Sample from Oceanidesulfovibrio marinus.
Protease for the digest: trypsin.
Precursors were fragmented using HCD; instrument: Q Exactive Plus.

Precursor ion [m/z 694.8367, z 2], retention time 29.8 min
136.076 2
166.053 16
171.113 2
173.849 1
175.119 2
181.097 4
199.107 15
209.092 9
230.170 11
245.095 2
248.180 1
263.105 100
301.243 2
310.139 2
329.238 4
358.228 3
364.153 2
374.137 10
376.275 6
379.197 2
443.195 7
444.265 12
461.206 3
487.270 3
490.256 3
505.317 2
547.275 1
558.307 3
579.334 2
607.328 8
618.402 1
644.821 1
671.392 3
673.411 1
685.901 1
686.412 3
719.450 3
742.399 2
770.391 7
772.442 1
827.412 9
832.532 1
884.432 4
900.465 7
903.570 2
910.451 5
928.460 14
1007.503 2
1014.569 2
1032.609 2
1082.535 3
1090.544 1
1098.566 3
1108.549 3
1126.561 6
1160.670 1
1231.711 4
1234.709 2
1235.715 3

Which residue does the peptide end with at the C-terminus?
It is methionine (M).

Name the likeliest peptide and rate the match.
- [+229.1629]-VDYYGTPTPM[+15.9949] [0.99]

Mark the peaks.
imm(Y) = 136.08; y1 = 166.05; y2-CH4SO = 199.11; intact tag = 230.17; y2-H2O = 245.10; y2 = 263.11; a1 = 301.24; b1 = 329.24; y3 = 364.15; y4-H2O = 443.20; b2 = 444.27; y4 = 461.21; a3 = 579.33; b3 = 607.33; a4 = 742.40; b4 = 770.39; b5 = 827.41; a6 = 900.47; b6-H2O = 910.45; b6 = 928.46; b7-H2O = 1007.50; a8 = 1098.57; b8-H2O = 1108.55; b8 = 1126.56

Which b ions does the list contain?
b1, b2, b3, b4, b5, b6 and b8.

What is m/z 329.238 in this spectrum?
What appears at m/z 329.238 is b1, namely the first residue (V), charge 1+.

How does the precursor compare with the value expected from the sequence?
+4.0 ppm, based on a calculated m/z of 694.8339.

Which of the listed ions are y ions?
y1, y2, y3 and y4.